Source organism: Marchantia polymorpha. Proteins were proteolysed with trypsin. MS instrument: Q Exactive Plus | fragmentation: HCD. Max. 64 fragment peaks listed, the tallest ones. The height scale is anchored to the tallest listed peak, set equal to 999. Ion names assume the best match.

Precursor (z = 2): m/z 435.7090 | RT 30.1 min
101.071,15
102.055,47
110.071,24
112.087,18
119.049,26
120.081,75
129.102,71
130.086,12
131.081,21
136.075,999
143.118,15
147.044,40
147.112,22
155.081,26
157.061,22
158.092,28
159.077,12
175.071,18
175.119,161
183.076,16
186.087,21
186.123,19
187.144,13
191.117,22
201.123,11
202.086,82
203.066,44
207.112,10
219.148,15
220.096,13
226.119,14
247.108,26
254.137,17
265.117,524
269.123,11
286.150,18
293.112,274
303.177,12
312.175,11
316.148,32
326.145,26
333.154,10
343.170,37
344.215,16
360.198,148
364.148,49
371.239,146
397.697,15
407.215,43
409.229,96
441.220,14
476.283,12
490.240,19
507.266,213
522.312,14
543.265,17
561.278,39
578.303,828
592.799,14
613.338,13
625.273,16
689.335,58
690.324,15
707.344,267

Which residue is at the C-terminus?
Residue: arginine (R).

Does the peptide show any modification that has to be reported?
Negative.

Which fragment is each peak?
175.119: y(1)
303.177: y(2)
360.198: y(3)
507.266: y(4)
254.137: y(4)^2+
578.303: y(5)
707.344: y(6)
293.112: b(2)
364.148: b(3)
158.092: y(1)-NH3
286.150: y(2)-NH3
343.170: y(3)-NH3
490.240: y(4)-NH3
561.278: y(5)-NH3
689.335: y(6)-H2O
690.324: y(6)-NH3
265.117: a(2)
186.087: int GQ
333.154: int FGQ
101.071: Q immonium
102.055: E immonium
112.087: R-NH3 immonium
120.081: F immonium
136.075: Y immonium

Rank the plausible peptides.
YEAFGQR 0.99

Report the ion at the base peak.
At m/z 136.075 the ion is Y immonium, which denotes the immonium ion of tyrosine.

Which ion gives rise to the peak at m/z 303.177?
Assignment for m/z 303.177: y(2), i.e. the last 2 residues (QR), charge 1+.

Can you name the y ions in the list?
y1, y2, y3, y4, y5 and y6.

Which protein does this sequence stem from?
Coenzyme Q-binding protein COQ10 START domain-containing protein (Mp_4g01280, A0AAF6B547), residues 138 to 144.